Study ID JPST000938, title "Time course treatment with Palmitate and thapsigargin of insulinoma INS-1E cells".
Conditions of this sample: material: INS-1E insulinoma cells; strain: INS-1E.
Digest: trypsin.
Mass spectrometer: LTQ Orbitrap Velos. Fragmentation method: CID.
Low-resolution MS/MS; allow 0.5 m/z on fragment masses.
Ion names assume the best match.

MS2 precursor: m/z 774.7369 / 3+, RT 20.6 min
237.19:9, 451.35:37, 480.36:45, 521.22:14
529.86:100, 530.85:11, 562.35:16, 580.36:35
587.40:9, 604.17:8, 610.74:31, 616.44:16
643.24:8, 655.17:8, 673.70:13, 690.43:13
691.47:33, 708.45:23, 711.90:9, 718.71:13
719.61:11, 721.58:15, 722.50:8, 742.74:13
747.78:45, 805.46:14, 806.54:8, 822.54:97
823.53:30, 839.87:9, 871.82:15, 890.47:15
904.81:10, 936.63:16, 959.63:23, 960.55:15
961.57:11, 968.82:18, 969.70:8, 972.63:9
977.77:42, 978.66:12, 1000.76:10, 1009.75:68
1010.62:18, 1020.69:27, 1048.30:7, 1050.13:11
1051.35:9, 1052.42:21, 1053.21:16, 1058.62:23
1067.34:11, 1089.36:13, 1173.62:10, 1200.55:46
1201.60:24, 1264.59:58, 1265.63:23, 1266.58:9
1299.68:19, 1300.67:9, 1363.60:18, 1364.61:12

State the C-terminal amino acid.
Lysine, i.e. K.

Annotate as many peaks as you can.
451.35 [y1 +K[iTRAQ8plex]]; 580.36 [y2 +E]; 708.45 [y3 +Q]; 822.54 [y4 +N]; 959.63 [y5 +H]; 480.36 [y5²⁺]; 1058.62 [y6 +V]; 529.86 [y6²⁺]; 1173.62 [y7 +D]; 587.40 [y7²⁺]; 616.44 [y10³⁺ +QK[iTRAQ8plex]L]; 655.17 [y11³⁺ +D]; 1009.75 [y12²⁺ +G]; 1067.34 [y13²⁺ +N]; 711.90 [y13³⁺]; 604.17 [b5]; 1264.59 [b8 +K[iTRAQ8plex]LD]; 1363.60 [b9 +V]; 871.82 [b12²⁺ +HNQ]; 936.63 [b13²⁺ +E]; 562.35 [y2-H2O]; 690.43 [y3-H2O]; 805.46 [y4-NH3]; 972.63 [y11-H2O²⁺]; 806.54 [y4-NH3 13C]; 823.53 [y4 13C]; 960.55 [y5 13C]; 1265.63 [b8 13C]; 1364.61 [b9 13C]

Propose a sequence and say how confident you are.
[Acetyl]-M[Oxidation]NGDQK[iTRAQ8plex]LDVHNQEK[iTRAQ8plex] (near certain, 99%)